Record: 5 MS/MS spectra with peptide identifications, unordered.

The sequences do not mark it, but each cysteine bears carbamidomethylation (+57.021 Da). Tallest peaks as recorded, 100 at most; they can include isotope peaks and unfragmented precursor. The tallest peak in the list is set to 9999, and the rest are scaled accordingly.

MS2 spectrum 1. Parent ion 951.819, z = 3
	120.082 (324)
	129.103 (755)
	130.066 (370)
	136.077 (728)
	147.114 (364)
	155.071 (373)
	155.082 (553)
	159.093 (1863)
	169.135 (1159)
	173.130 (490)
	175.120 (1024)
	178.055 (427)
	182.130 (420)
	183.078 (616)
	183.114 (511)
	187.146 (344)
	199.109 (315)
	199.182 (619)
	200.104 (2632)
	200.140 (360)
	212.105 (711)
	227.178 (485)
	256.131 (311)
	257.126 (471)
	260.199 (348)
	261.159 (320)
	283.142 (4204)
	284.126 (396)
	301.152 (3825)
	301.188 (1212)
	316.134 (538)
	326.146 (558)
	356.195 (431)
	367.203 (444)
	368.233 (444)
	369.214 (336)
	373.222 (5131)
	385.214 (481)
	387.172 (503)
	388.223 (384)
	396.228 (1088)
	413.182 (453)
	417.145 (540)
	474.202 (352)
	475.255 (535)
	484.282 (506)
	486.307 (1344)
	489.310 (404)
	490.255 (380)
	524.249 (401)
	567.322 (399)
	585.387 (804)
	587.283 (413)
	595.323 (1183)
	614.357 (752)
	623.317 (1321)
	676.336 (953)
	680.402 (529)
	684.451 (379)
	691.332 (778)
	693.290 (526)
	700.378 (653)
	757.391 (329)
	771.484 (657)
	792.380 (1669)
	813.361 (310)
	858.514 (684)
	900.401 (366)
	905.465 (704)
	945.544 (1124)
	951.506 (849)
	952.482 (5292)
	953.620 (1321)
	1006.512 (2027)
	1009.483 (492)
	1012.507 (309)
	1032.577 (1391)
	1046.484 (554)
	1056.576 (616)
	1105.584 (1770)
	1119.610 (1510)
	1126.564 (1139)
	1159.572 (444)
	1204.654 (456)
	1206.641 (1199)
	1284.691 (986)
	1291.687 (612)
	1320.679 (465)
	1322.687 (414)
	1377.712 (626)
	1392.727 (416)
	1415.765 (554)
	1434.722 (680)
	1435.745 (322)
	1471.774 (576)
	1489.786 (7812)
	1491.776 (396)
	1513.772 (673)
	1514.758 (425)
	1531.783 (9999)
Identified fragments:
- 175.120: y1
- 373.222: y3
- 486.307: y4
- 684.451: y6
- 771.484: y7
- 858.514: y8
- 945.544: y9
- 1032.577: y10
- 1119.610: y11
- 1206.641: y12
- 1320.679: y13
- 1377.712: y14
- 1434.722: y15
- 1531.783: y16
- 227.178: b2
- 700.378: b7
- 1126.564: b13
- 1322.687: b15
- 356.195: y3-NH3
- 1513.772: y16-H2O
- 757.391: y16-H2O^2
- 199.182: a2
- 212.105: int(GGP)
- 256.131: int(SPA)
- 283.142: int(AGGP)
- 316.134: int(PAM(+15.99))
- 326.146: int(PGGN)
- 369.214: int(ISPA)
- 387.172: int(PAM(+15.99)A)
- 413.182: int(PGGNS)
Suggested sequence: LISPAM(+15.99)APGSAGGPVPGGNSSSSSSVVIPTR
Conf.: 0.99
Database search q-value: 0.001
Measured neutral mass: 2852.435 Da
Stretches of unproven order: S3-A7, P8-G13, P14-V15, P29-T30

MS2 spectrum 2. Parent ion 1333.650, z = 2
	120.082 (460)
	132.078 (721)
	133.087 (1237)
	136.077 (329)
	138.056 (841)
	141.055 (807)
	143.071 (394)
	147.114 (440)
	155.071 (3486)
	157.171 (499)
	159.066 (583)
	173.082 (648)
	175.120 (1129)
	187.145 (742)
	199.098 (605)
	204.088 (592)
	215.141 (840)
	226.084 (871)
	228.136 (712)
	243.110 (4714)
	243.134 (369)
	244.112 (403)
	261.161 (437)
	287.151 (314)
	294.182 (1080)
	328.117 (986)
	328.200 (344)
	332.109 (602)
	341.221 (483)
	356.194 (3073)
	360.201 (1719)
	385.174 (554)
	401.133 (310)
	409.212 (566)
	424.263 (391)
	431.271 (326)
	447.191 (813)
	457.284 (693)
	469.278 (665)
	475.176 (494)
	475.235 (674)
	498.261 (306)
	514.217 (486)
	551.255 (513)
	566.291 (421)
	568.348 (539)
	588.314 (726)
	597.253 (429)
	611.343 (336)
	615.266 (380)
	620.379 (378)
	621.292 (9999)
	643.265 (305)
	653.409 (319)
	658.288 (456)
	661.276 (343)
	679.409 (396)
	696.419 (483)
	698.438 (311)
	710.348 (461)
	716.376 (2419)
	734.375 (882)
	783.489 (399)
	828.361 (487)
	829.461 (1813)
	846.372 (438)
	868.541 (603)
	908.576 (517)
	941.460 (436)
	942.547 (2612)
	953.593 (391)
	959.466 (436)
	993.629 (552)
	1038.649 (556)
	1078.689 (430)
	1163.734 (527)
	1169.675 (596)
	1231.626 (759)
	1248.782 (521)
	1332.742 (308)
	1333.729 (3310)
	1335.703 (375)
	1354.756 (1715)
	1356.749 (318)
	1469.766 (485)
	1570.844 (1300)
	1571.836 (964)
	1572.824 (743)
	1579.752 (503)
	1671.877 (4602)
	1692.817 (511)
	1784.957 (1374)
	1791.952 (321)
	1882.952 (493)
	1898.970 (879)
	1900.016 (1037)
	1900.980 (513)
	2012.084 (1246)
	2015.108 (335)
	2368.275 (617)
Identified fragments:
- 147.114: y1
- 294.182: y2
- 409.212: y3
- 621.292: y5
- 734.375: y6
- 1231.626: y11
- 1579.752: y14
- 1692.817: y15
- 215.141: b2
- 716.376: y6-H2O
- 829.461: y7-H2O
- 615.266: b6-H2O
- 187.145: a2
- 328.117: int(PDD)
- 332.109: int(SED)
- 385.174: int(PSEA)
- 498.261: int(PSEAL)
- 611.343: int(PSEALI)
- 120.082: F immonium
Suggested sequence: TISEDSIEVLSTCPSEALIPDDFK
Conf.: 0.90
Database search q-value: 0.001
Measured neutral mass: 2665.285 Da
Stretches of unproven order: T1-I2, S3-V9, S11-C13, P14-L18, P20-D21

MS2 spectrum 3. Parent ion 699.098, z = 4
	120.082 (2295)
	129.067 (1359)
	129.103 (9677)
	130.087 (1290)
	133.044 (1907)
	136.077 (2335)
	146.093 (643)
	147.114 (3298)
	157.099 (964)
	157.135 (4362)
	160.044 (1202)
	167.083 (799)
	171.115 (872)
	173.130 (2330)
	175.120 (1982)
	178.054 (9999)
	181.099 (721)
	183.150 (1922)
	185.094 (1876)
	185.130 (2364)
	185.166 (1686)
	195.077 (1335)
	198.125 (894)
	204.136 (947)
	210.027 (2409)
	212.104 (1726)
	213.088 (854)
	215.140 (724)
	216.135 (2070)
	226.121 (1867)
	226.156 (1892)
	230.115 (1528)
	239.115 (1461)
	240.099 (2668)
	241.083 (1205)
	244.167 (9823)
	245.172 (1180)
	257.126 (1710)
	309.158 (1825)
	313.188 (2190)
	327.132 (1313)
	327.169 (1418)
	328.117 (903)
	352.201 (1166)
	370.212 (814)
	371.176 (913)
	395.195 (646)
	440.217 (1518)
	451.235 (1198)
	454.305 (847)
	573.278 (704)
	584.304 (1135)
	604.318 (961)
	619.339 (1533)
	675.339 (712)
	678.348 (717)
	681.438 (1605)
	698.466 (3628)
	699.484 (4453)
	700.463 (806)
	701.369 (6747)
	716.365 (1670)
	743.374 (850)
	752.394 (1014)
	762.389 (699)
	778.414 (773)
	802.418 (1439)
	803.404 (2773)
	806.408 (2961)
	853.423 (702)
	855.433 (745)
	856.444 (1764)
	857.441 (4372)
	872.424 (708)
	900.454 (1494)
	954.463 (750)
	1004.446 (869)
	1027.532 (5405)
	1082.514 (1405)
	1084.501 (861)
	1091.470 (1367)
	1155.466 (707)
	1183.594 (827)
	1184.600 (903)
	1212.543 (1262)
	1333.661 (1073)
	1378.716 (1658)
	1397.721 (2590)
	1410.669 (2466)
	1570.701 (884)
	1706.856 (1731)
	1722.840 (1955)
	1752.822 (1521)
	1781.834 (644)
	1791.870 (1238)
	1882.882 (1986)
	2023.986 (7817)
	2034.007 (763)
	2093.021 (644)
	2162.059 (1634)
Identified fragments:
- 147.114: y1
- 244.167: y2
- 454.305: y4
- 743.374: y6
- 872.424: y7
- 2023.986: y18
- 675.339: y18^3
- 129.103: y1-H2O
- 130.087: y1-NH3
- 226.156: y2-H2O
- 240.099: b2-H2O
- 241.083: b2-NH3
- 327.132: b3-H2O
- 328.117: b3-NH3
- 440.217: b4-H2O
- 752.394: b7-H2O
- 1791.870: b17-NH3
- 2034.007: b19-NH3
- 2162.059: b20-H2O
- 230.115: a2
- 313.188: int(PSK)
- 371.176: int(CPI)
- 133.044: C(cam) immonium
- 245.172: y2 isotope
Suggested sequence: QESIPSKPSQDRPPSSSLEECPIPK
Conf.: 0.90
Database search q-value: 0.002
Measured neutral mass: 2792.363 Da
Stretches of unproven order: Q1-K7, P8-L18, E20-C21, P22-I23

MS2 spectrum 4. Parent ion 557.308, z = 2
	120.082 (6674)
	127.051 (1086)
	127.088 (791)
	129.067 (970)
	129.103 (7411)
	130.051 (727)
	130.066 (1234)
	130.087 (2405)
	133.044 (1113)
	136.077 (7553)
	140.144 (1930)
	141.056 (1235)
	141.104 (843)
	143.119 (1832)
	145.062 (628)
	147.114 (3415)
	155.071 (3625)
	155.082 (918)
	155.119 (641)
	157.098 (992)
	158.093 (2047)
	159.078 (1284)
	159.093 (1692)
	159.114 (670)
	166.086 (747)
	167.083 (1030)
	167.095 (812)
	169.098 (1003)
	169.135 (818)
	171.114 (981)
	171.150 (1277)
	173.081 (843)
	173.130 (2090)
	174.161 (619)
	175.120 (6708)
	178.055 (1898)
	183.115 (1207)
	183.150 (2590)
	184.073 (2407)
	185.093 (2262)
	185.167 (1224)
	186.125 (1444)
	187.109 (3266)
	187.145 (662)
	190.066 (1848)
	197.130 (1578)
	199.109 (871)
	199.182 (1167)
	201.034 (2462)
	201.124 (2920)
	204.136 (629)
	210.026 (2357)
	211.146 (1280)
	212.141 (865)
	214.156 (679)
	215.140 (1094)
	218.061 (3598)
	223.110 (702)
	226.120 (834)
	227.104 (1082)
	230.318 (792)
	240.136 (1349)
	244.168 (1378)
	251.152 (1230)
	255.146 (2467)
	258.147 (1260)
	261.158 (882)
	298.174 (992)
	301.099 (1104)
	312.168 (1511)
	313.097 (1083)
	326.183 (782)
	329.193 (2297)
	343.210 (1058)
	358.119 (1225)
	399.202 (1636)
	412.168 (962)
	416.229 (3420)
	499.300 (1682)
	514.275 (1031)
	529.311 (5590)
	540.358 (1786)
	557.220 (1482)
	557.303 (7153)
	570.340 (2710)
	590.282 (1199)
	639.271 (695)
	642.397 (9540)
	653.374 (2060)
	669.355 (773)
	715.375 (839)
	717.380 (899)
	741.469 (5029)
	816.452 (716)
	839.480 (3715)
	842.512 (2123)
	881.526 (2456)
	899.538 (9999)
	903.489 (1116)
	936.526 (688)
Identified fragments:
- 175.120: y1
- 343.210: y3
- 499.300: y5
- 570.340: y6
- 717.380: y7
- 816.452: y8
- 903.489: y9
- 211.146: b2
- 298.174: b3
- 158.093: y1-NH3
- 326.183: y3-NH3
- 653.374: y7-CH4SO
- 839.480: y9-CH4SO
- 183.150: a2
Suggested sequence: LPSVM(+15.99)AGVPAR
Conf.: 0.90
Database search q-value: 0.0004
Measured neutral mass: 1112.601 Da
Stretches of unproven order: L1-P2, G7-V8, P9-A10

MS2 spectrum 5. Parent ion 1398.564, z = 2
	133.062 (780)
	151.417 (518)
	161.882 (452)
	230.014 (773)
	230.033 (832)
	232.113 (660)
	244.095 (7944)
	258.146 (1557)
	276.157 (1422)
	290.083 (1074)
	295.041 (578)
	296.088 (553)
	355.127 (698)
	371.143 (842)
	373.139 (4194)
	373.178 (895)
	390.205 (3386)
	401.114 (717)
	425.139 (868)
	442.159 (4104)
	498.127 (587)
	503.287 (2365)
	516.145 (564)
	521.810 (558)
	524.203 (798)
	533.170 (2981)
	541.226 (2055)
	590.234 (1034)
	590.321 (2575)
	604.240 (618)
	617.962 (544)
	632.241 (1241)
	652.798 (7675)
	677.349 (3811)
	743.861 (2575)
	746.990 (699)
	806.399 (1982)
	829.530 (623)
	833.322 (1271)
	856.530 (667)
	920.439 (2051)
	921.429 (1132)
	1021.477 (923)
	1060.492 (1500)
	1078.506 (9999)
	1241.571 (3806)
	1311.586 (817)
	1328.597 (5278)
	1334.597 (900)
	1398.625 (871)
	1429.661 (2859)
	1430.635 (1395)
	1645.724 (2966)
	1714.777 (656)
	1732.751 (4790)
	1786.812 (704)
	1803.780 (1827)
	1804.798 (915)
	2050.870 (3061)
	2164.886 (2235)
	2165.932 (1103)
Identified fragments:
- 276.157: y2
- 390.205: y3
- 503.287: y4
- 590.321: y5
- 677.349: y6
- 806.399: y7
- 920.439: y8
- 1021.477: y9
- 1078.506: y10
- 1241.571: y11
- 1328.597: y12
- 1429.661: y13
- 1645.724: y15
- 1732.751: y16
- 1803.780: y17
- 2050.870: y19
- 2164.886: y20
- 244.095: b2
- 373.139: b3
- 533.170: b4
- 632.241: b5
- 833.322: b7
- 258.146: y2-H2O
- 373.178: y3-NH3
- 1060.492: y10-H2O
- 1311.586: y12-NH3
- 1714.777: y16-H2O
- 355.127: b3-H2O
- 516.145: b4-NH3
- 604.240: a5
- 290.083: int(EC)
- 1804.798: y17 isotope
Suggested sequence: DQECVNSCASSETSYGTNESSLNEK
Conf.: 0.99
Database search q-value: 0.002
Measured neutral mass: 2795.113 Da
Stretches of unproven order: D1-Q2, S11-E12, E24-K25

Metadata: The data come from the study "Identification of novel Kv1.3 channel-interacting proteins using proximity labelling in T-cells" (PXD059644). In terms of species, the sample is from Homo sapiens. The digest was prepared with trypsin. The mass spectrometer was Q Exactive. Note that fragments of known charge are reported as if singly charged.